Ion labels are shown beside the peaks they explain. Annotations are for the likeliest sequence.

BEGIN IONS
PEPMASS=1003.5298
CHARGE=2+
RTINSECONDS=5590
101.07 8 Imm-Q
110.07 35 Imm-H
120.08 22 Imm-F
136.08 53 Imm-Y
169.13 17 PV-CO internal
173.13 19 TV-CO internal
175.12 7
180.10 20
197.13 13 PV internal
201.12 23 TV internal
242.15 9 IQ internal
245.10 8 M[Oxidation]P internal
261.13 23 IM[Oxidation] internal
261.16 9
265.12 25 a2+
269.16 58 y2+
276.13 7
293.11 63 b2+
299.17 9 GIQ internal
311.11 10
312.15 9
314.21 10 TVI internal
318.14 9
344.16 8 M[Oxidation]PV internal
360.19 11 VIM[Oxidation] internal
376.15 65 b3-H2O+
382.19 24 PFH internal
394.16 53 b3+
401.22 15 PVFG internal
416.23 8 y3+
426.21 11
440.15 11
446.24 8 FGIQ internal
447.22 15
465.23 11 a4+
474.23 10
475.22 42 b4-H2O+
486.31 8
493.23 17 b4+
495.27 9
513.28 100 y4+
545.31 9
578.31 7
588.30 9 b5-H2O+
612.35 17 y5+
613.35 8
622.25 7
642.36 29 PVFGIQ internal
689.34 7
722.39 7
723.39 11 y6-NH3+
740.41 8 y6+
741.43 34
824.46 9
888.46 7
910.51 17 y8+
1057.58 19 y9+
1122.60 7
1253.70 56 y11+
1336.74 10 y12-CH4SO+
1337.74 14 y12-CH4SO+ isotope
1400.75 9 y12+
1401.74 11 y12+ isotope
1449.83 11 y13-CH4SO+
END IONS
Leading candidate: YETVIM[Oxidation]PVFGIQVPFHI - 0.99
Mods: oxidation on M6
Elemental formula: C97H144N20O24S
Precursor error: +3.4 ppm
Intensity explained: 80%
Specificity: one end was not made by the enzyme

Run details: The analysed material came from Drosophila melanogaster. Proteins were cut into peptides with trypsin. Fragmentation by HCD; spectra measured on Q Exactive.